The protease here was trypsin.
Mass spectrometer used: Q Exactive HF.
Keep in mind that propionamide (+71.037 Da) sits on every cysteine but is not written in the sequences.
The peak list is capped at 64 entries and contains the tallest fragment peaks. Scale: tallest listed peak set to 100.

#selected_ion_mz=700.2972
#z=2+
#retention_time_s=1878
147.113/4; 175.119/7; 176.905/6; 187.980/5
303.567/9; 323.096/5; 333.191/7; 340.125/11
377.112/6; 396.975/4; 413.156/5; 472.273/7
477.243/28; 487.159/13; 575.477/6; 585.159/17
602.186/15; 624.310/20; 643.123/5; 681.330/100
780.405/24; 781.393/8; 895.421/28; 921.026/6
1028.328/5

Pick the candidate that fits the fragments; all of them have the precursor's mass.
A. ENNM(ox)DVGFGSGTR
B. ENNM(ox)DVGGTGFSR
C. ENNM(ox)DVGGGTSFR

Select A (ENNM(ox)DVGFGSGTR).

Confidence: very high
Ion assignments: 175.12 (y1), 333.19 (y3), 340.13 (b3-H2O), 377.11 (int. NM(ox)D), 477.24 (y5), 487.16 (b4-H2O), 602.19 (b5-H2O), 624.31 (y6), 681.33 (y7), 780.41 (y8), 895.42 (y9)